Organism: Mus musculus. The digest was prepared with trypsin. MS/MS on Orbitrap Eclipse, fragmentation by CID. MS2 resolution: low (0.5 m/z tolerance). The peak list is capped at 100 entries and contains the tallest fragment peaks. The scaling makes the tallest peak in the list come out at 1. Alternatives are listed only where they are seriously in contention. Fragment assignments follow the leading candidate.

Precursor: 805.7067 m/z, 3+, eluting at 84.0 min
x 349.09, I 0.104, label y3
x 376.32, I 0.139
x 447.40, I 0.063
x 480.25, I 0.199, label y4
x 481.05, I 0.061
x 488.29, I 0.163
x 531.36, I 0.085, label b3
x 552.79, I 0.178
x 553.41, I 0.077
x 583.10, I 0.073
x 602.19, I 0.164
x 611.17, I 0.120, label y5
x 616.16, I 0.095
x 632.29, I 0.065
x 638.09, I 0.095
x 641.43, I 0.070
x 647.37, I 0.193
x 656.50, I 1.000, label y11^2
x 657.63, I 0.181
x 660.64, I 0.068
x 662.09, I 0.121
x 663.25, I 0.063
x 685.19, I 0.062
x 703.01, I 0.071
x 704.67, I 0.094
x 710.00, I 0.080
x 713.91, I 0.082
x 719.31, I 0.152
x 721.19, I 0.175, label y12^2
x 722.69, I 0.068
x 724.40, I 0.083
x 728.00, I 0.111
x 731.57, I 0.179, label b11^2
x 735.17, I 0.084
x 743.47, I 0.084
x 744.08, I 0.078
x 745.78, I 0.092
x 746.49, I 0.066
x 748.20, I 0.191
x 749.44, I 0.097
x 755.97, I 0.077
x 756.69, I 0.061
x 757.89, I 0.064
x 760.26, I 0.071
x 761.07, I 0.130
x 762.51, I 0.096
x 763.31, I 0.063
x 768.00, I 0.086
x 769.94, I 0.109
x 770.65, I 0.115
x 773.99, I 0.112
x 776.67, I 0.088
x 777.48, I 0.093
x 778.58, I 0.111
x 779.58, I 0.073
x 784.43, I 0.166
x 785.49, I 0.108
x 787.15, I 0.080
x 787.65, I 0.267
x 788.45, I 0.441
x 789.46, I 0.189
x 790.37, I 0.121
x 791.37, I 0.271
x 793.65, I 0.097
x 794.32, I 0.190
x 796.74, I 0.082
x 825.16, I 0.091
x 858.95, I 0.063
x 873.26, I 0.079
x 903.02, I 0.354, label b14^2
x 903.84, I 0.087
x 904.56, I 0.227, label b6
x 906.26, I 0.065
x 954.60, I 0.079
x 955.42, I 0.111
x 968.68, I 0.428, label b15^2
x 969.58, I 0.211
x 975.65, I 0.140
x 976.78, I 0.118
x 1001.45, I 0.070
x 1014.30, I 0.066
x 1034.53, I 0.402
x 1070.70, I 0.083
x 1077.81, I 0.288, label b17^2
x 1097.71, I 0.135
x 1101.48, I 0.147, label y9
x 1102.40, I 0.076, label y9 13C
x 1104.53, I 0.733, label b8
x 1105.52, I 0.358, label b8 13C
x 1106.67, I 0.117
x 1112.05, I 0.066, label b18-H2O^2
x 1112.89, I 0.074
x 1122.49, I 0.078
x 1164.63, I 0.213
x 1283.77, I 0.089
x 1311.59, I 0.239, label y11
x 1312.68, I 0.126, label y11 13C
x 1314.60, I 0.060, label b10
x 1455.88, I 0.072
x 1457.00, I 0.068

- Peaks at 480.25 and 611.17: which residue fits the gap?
  Subtraction gives 130.92, which matches the residue mass of methionine (M) (131.04).

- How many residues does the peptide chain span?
  Length: 19 residues.

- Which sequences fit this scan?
  (tmt)-GLMEEDAEPIFEDVMMSSR (high)

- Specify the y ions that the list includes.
  y3, y4, y5, y9, y11 and y12.

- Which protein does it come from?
  Cohesin subunit SA-1 (Stag1, Q9D3E6), residues 1188 to 1206.

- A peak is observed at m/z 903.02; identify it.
  The ion at m/z 903.02 is b14^2, corresponding to the first 14 residues (GLMEEDAEPIFEDV), charge 2+.

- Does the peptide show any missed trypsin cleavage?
  It has none.